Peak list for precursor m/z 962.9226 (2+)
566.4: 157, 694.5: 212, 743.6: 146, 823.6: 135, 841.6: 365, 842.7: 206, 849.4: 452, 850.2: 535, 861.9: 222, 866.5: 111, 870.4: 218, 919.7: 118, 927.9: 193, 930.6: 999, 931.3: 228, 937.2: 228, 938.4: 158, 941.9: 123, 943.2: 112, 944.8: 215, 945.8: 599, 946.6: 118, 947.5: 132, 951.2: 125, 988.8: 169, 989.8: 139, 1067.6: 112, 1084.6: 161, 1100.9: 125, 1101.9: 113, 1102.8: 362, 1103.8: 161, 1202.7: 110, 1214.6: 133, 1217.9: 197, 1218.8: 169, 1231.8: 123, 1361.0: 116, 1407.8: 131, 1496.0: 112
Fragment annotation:
ion	m/z
y5	566.4
y6	694.5
y7	841.6
y8	988.8
y9	1102.8
y10	1217.9
y11	1407.8
y14 2+	870.4
b9	1084.6
b10	1231.8
b9-NH3	1067.6
b10-NH3	1214.6
b7 or y7-H2O	823.6
y15 2+ or b8-H2O	919.7
y7 isotope	842.7
y9 isotope	1103.8
y10 isotope	1218.8
Putative peptide: SVDESW[Trp->Kynurenin]DNFFQNFTGK
Probability correct: 90%
Theoretical neutral mass: 1923.8275 Da
Share of listed intensity explained: 37%
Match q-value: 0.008

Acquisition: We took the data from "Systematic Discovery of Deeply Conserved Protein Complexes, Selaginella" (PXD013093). The origin of the sample is Selaginella moellendorffii. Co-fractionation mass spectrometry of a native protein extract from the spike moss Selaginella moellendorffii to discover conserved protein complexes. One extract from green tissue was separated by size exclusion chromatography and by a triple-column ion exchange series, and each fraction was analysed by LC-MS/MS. Sample details: run type: fraction series; material: green tissue; extract: native protein extract, size exclusion chromatography; fraction: SEC fraction 06. Protein cleavage by trypsin. Spectrometer: Orbitrap Fusion Lumos. Fragment masses are of low resolution, good to about 0.5 m/z.